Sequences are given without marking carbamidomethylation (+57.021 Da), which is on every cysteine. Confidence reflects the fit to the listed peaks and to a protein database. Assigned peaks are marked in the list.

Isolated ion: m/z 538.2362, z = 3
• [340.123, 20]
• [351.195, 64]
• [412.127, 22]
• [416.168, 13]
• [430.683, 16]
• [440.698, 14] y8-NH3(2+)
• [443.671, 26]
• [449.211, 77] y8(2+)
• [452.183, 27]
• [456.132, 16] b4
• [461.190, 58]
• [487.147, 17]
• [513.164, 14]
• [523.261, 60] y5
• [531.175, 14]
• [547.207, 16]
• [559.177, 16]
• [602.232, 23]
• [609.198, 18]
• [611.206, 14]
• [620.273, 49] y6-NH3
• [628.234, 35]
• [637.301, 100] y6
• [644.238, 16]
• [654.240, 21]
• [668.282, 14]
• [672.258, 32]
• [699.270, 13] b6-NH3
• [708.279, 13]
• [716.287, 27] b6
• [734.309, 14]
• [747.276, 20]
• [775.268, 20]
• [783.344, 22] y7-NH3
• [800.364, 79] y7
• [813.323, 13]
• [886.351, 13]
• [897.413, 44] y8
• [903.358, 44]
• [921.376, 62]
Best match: TNTDFLPYNGDGFK with an aluminium ion in place of three protons (+23.958 Da) (unlocalised) - 40%
Precursor neutral mass: 1611.687 Da

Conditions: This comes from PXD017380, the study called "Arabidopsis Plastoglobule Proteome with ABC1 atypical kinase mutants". Organism: Arabidopsis thaliana. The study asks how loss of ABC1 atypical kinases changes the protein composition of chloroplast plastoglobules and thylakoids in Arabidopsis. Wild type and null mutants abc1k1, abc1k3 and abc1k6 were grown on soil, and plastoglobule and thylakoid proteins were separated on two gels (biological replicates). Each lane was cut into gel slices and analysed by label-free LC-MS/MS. The sample: strain: Col-0; time: 2.5 weeks growth; medium: soil, 16 hour photoperiod. The peptides result from digestion with trypsin. Acquisition was done on Q Exactive.